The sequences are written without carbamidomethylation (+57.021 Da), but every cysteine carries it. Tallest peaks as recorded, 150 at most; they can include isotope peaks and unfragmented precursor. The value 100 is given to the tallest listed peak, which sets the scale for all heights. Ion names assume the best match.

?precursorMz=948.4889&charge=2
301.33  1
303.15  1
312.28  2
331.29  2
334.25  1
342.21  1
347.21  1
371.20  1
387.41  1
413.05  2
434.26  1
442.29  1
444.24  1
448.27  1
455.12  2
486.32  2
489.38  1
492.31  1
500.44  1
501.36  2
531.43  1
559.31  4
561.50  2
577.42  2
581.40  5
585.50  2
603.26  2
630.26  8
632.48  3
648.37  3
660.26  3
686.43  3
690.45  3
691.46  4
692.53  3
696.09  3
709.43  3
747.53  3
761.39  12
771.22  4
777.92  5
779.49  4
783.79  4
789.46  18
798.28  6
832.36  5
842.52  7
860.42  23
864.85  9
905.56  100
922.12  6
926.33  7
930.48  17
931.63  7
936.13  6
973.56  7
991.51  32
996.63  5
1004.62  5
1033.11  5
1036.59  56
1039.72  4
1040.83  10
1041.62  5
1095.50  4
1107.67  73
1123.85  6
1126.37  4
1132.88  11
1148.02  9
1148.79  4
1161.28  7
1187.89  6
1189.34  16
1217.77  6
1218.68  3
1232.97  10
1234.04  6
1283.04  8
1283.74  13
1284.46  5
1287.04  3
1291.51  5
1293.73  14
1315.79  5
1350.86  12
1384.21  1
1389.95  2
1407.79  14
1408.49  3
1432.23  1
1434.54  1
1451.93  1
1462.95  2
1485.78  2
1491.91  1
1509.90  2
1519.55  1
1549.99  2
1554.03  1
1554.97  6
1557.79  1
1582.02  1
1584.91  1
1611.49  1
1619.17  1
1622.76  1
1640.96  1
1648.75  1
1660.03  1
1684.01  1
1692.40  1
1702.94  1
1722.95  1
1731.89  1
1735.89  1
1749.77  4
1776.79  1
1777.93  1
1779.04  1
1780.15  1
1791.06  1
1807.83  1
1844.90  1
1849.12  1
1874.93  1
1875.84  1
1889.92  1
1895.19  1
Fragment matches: y5 = 581.40; y6 +Q = 709.43; y8 +PV = 905.56; y9 +M = 1036.59; y10 +A = 1107.67; y11 +W = 1293.73; y12 +G = 1350.86; y13 +G = 1407.79; y14 +F = 1554.97; y14^2 = 777.92; b6 = 603.26; b7 +W = 789.46; b8 +A = 860.42; b9 +M = 991.51; b12 +PVQ = 1315.79; y6-H2O = 691.46; b6-H2O = 585.50; b9-H2O = 973.56; a7 = 761.39
Interpretation: IVEFGGWAMPVQFSSIK
Reliability: secure
Runners-up: none
Precursor error: -1.0 ppm | Explained intensity: 53% | Backbone bonds with an ion: 9 of 16 | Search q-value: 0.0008 | Protein: Aminomethyltransferase (gcvT, A6QH81) | Residues: 21-37 | Taxon: Staphylococcus aureus | Order taken from the database: I1-E3, P10-V11, F13-K17

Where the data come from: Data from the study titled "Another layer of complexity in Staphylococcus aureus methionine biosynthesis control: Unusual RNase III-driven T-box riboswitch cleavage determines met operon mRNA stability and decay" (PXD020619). Organism: Staphylococcus aureus subsp. aureus str. Newman. Sample conditions: strain: Newman; material: cells; medium: chemically defined medium without methionine; treatment: methionine addition after methionine deprivation; dose: 10 mM methionine. Proteolytic enzyme: trypsin. Fragments were measured at unit resolution, so match them within 0.5 m/z.